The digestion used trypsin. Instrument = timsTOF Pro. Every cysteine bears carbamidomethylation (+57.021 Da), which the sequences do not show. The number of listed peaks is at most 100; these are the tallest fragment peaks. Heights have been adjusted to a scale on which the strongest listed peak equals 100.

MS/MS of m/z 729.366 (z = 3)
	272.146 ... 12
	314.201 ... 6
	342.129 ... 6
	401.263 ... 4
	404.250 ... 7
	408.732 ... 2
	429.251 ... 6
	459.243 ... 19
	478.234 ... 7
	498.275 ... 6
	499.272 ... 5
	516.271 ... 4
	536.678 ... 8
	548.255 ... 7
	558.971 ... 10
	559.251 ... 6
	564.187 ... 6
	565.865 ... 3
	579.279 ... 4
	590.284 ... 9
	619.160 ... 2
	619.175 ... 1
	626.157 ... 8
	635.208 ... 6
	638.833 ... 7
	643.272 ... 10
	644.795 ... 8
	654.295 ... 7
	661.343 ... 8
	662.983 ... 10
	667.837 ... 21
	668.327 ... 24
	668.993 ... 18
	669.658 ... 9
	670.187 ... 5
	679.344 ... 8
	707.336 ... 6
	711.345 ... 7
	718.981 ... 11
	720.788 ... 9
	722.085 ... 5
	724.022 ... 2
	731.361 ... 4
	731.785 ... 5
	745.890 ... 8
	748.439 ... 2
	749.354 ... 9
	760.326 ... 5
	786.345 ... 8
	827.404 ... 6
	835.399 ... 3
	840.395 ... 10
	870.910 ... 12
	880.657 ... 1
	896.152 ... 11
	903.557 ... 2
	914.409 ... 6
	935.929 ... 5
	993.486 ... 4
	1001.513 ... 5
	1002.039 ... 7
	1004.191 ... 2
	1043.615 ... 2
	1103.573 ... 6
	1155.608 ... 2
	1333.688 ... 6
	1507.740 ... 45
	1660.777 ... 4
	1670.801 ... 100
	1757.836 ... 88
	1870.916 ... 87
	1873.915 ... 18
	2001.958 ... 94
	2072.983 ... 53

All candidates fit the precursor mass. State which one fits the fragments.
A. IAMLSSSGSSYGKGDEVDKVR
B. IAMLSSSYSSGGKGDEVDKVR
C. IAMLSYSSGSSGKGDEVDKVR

C
Matched b and y ions: 8 for A, 9 for B and 12 for C.

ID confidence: very high
Interpreted peaks: a4 (401.263); b4 (429.251); y8 2+ (459.243); b5-H2O (498.275); y12 2+ (638.833); b6-H2O (661.343); b6 (679.344); y16-NH3 2+ (827.404); b17 2+ (835.399); y17-NH3 2+ (870.910); y13 (1333.688); y15 (1507.740); y16 (1670.801); y17 (1757.836); y18 (1870.916); y19 (2001.958); y20 (2072.983)